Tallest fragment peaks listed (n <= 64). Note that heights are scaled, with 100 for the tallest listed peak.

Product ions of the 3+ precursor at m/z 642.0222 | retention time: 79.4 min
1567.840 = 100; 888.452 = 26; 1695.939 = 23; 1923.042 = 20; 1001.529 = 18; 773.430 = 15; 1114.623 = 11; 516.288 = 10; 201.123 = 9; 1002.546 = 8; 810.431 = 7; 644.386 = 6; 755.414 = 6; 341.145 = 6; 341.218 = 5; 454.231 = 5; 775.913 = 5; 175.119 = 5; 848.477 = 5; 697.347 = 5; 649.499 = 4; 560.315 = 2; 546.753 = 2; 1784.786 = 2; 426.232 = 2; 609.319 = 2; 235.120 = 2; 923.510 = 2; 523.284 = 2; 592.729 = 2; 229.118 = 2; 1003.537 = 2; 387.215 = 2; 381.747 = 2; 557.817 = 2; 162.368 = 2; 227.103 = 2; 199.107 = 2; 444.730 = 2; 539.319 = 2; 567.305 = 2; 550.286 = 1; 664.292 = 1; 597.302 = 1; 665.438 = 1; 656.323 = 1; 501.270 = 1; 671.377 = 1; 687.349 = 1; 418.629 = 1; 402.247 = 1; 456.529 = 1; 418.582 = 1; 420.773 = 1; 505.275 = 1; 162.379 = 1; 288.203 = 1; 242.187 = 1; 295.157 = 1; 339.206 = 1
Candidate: DLKPENLLLDEKNNIR (confidence 99%)
Formula: C83H142N24O28 | Monoisotopic mass: 1923.0425 Da | Precursor mass error: +1.2 ppm | Matched intensity: 80% | Bond coverage: 13 of 15 | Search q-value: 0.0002
Interpreted peaks:
| m/z | ion |
|---|---|
| 1567.840 | y13 |
| 888.452 | y7 |
| 1695.939 | y14 |
| 1001.529 | y8 |
| 773.430 | y6 |
| 1114.623 | y9 |
| 516.288 | y4 |
| 201.123 | a2 |
| 810.431 | b7 |
| 644.386 | y5 |
| 755.414 | y6-H2O |
| 341.145 | internal PEN |
| 341.218 | internal NLL |
| 454.231 | internal PENL |
| 775.913 | y13-NH3++ |
| 175.119 | y1 |
| 848.477 | y14++ |
| 697.347 | b6 |
| 923.510 | b8 |
| 523.284 | y13+++ |
| 229.118 | b2 |
| 387.215 | y6++ |
| 557.817 | y9++ |
| 227.103 | internal PE |
| 199.107 | internal PE-CO |
| 444.730 | y7++ |
| 567.305 | b10-H2O++ |
| 501.270 | y8++ |
| 671.377 | y11++ |
| 402.247 | y3 |
| 288.203 | y2 |
| 242.187 | internal LK |
| 339.206 | b3-H2O |

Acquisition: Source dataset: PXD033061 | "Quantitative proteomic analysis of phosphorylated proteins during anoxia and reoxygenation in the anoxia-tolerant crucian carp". Organism: Carassius carassius. Conditions of this sample: material: brain; extract: phosphopeptides (TiO2 enrichment). Proteolysis was carried out with trypsin. Mass spectrometer: Q Exactive.